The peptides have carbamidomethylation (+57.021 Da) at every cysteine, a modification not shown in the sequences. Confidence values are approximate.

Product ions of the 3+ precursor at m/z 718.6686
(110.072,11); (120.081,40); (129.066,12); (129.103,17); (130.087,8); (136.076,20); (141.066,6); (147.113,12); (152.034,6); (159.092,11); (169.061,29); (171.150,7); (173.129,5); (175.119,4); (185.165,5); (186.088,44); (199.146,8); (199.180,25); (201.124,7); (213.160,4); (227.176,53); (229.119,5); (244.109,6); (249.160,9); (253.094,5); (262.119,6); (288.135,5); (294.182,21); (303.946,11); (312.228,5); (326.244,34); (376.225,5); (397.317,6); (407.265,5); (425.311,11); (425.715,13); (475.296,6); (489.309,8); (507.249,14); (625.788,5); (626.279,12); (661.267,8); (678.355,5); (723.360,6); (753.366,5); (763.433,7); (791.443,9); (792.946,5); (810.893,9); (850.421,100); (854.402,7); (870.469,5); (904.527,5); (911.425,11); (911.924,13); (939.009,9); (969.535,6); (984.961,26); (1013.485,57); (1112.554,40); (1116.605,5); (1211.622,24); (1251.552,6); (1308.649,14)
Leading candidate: GQFNFDHPDAFDNELIFK [99%]
Mods: none
Chemical formula: C100H136N24O30
Calculated mass: 2152.9854 Da
Precursor error: -0.7 ppm
Backbone bonds with an ion: 9 of 17
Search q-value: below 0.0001
Protein: Uridine-cytidine kinase 2 (Uck2, Q99PM9)
Precursor neutral mass: 2152.984 Da
Stretches of unproven order: G1-Q2, F5-D6, P8-D12, N13-L15
Assigned peaks:
ion	m/z
Imm-H	110.072
Imm-F	120.081
y1-H2O	129.103
y1-NH3	130.087
y1	147.113
b2-NH3	169.061
b2	186.088
y2	294.182
y3	407.265
y12^2+	723.360
y6	763.433
y14^2+	854.402
y15^2+	911.425
y15^2+ isotope	911.924
y16^2+	984.961
y11	1308.649

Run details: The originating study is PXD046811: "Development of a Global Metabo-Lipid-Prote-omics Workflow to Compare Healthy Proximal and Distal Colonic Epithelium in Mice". This sample is of Mus musculus origin. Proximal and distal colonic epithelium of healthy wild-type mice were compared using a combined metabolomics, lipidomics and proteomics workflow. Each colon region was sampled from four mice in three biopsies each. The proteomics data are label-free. The sample was digested using trypsin. Spectra were acquired by HCD fragmentation; the instrument was Q Exactive HF-X.